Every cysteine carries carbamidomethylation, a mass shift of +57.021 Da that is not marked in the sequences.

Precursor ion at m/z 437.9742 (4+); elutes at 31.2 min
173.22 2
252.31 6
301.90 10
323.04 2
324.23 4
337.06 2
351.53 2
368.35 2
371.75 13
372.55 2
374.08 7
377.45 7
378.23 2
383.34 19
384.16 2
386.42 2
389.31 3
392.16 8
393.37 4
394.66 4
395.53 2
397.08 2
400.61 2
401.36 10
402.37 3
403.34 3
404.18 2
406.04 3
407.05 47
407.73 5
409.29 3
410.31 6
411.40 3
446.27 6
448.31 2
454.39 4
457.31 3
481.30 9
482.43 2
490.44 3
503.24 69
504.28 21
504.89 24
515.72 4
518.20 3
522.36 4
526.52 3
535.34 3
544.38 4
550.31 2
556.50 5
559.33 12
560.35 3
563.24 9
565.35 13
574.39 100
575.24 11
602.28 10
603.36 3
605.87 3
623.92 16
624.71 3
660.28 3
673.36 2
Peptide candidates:
1. KNTEKEGSSWVGGIEK 0.90
Modified residues: none | Formula: C75H121N21O27 | Calculated monoisotopic mass: 1747.8741 Da | Error: -3.6 ppm | Explained intensity: 49% | Bonds covered: 5 of 15 | Protein match: Polyhydroxyalkanoate granule-associated protein GA2 (PP_5007, Q88D21) | Protein positions: 5-20 | Observed mass: 1747.868 Da | Residues the ladder does not order: K1-S9, I14-K16
Fragment annotation:
* 383.34 = b10 3+
* 389.31 = y3
* 446.27 = y4
* 481.30 = b9 2+
* 503.24 = y5
* 504.28 = y5 iso1
* 565.35 = b10-H2O 2+
* 574.39 = b10 2+
* 602.28 = y6
* 603.36 = y6 iso1
* 623.92 = b11 2+

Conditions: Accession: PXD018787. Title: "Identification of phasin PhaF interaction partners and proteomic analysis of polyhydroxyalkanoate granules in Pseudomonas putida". Taxonomy: Pseudomonas putida KT2440. Pull-down eluates or isolated PHA granules run briefly on SDS-PAGE, two gel slices trypsin-digested; nanoLC on Acclaim PepMap C18 (110 min gradient), LTQ-Orbitrap Velos positive mode, top-15 CID. Experimental condition: strain: KT2440; material: soluble cell lysate, Ni-Sepharose eluate; treatment: His6-PhaF bait pull-down; medium: M63 nitrogen-limited minimal medium with 15 mM sodium octanoate; time: 24 hours; extract: Ni-Sepharose affinity elution. Digest: trypsin. The fragmentation method was CID, and the measurements were made on LTQ Orbitrap Velos. Expect fragment mass errors of up to 0.5 m/z.